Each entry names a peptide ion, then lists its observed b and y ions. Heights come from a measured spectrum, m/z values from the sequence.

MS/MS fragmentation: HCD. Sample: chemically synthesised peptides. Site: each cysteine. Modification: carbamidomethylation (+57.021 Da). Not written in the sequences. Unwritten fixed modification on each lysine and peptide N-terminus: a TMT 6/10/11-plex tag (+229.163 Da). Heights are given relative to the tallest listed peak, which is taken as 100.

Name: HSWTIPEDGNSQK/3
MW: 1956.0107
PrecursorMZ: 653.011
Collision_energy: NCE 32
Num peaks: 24
296.187 3 y3++
320.674 13 b3++
367.229 14 b1
371.198 25 b4++
376.276 49 y1
427.740 2 b5++
439.232 3 y6++
454.261 16 b2
503.754 3 y7++
504.334 33 y2
552.280 100 y8++
591.366 41 y3
608.822 3 y9++
640.340 23 b3
705.409 15 y4
741.388 99 b4
762.431 28 y5
854.472 78 b5
877.458 43 y6
1006.500 15 y7
1080.568 5 b7
1103.553 71 y8
1195.594 3 b8
1252.616 2 b9

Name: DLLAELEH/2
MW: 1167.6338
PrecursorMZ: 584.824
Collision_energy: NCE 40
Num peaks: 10
156.077 100 y1
285.119 6 y2
345.197 19 b1
398.203 2 y3
458.281 30 b2
571.365 38 b3
642.402 45 b4
771.445 67 b5
884.529 13 b6
1013.572 8 b7

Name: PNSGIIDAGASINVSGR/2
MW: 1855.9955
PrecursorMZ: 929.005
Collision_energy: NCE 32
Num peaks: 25
175.119 11 y1
319.172 7 y3
418.241 4 y4
441.266 12 b2
528.298 16 b3
532.284 8 y5
585.319 12 b4
698.403 26 b5
732.400 5 y7
803.437 3 y8
811.488 20 b6
860.458 12 y9
926.514 80 b7
931.496 100 y10
997.552 11 b8
1046.522 16 y11
1054.573 5 b9
1125.610 8 b10
1159.607 13 y12
1212.642 6 b11
1272.691 4 y13
1325.726 4 b12
1329.712 7 y14
1416.744 5 y15
1439.769 4 b13

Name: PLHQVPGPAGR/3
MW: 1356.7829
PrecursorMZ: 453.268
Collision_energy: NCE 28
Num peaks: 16
175.119 2 y1
200.619 2 y4++
277.656 24 y6++
289.187 7 b3++
327.190 1 y7++
353.216 100 b4++
400.230 4 y4
402.750 30 b5++
440.307 7 b2
457.252 7 y5
554.305 81 y6
577.366 18 b3
653.373 6 y7
705.424 5 b4
781.432 1 y8
804.493 5 b5

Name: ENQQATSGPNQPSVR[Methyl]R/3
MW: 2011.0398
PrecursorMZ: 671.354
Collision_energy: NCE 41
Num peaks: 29
175.119 93 y1
314.698 28 y5++
359.213 49 b1
378.727 6 y6++
435.749 3 y7++
473.256 65 b2
484.275 18 y8++
512.786 15 y9++
531.336 6 y4
556.302 15 y10++
601.314 100 b3
606.826 8 y11++
628.389 37 y5
642.344 9 y12++
706.374 10 y13++
729.373 97 b4
756.448 6 y6
770.403 6 y14++
800.410 66 b5
827.424 15 y15++
870.490 4 y7
901.458 32 b6
919.471 18 b15++
967.543 6 y8
988.490 22 b7
1024.565 5 y9
1045.511 25 b8
1111.597 6 y10
1256.607 7 b10

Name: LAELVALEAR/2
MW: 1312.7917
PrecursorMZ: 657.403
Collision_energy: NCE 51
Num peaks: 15
175.119 59 y1
246.156 54 y2
343.254 35 b1
375.199 4 y3
414.291 29 b2
488.283 4 y4
543.334 100 b3
559.320 4 y5
656.418 62 b4
658.388 3 y6
755.486 22 b5
771.472 4 y7
826.524 8 b6
900.515 1 y8
971.552 3 y9

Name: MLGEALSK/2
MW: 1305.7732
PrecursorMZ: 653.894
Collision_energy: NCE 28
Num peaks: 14
361.211 100 b1
376.276 35 y1
463.308 57 y2
474.295 48 b2
531.316 22 b3
576.392 32 y3
647.429 51 y4
660.359 59 b4
731.396 52 b5
776.472 15 y5
833.493 73 y6
844.480 39 b6
931.512 18 b7
946.577 68 y7

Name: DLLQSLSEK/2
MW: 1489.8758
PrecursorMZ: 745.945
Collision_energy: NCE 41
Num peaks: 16
345.197 100 b1
376.276 34 y1
458.281 64 b2
505.318 13 y2
571.365 45 b3
592.350 28 y3
699.424 34 b4
705.434 12 y4
786.456 23 b5
792.466 23 y5
899.540 8 b6
920.525 12 y6
986.572 6 b7
1033.609 6 y7
1115.615 3 b8
1146.693 4 y8

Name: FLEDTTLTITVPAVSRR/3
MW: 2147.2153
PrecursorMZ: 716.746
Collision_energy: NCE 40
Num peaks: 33
175.119 71 y1
259.164 2 y4++
294.682 2 y5++
331.220 4 y2
343.209 66 y6++
377.239 25 b1
392.743 9 y7++
443.267 6 y8++
490.323 29 b2
499.809 4 y9++
517.320 4 y4
550.333 4 y10++
588.358 9 y5
606.875 2 y11++
619.365 40 b3
657.399 2 y12++
685.410 83 y6
707.922 12 y13++
734.392 88 b4
765.436 3 y14++
784.479 12 y7
829.957 2 y15++
835.440 57 b5
885.526 25 y8
936.488 100 b6
987.559 4 b16++
998.611 10 y9
1049.572 33 b7
1099.658 10 y10
1150.619 26 b8
1212.742 3 y11
1263.703 2 b9
1364.751 1 b10